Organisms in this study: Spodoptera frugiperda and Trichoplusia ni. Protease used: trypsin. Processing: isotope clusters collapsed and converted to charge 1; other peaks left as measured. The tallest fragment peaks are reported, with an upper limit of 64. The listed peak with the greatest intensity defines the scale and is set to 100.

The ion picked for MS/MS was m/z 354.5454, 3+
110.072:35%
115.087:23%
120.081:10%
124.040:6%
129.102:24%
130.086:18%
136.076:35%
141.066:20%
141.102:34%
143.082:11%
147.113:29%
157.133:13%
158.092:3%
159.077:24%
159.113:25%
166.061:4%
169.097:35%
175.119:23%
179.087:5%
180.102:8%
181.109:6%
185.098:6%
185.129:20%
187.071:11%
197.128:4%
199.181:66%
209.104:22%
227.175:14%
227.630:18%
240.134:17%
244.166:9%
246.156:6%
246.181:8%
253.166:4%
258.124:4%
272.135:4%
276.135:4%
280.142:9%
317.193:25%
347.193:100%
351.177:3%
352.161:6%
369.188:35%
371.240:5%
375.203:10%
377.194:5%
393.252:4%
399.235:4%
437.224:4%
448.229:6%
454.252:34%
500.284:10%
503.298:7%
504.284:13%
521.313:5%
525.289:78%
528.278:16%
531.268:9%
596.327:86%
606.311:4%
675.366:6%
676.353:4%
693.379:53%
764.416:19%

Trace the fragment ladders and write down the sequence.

In neutral form, the 3+ precursor at m/z 354.5454 has a mass of 1060.614 Da.

y ladder, starting at 19.018 for water plus a proton, read from the C-terminus:
y1 175.119: +156.101 = R
y2 246.156: +71.037 = A
y3 317.193: +71.037 = A
y4 454.252: +137.059 = H
y5 525.289: +71.037 = A
y6 596.327: +71.038 = A
y7 693.379: +97.052 = P
y8 764.416: +71.037 = A
Last y -> MH+ (whole peptide): 297.21 = unidentified residues

Reading, N- to C-terminus: (297.21 Da)APAAHAAR (unresolved stretches are given as masses).

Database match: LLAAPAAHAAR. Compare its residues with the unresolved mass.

Gap 297.21 -> LLA (297.205)
Total: 1060.614 Da calculated, 1060.614 Da from the precursor.

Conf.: confident
Annotation:
- y7 2+, 347.193
- y6, 596.327
- y5, 525.289
- a2, 199.181
- y7, 693.379
- internal-AP, 169.097
- H immonium, 110.072
- y4, 454.252
- internal-AP-CO, 141.102
- y3, 317.193
- internal-AA-CO, 115.087
- y1, 175.119
- internal-AH, 209.104
- internal-LA, 185.129
- y8, 764.416
- y4 2+, 227.630
- internal-AAP, 240.134
- b2, 227.175
- internal-LA-CO, 157.133
- internal-AA, 143.082
- internal-AAH, 280.142
- internal-AH-CO, 181.109
- internal-PAAHA, 448.229
- y2, 246.156
- internal-PAAH, 377.194
- y7-NH3, 676.353
- y4-NH3, 437.224
- y1-NH3, 158.092
- internal-AAHA, 351.177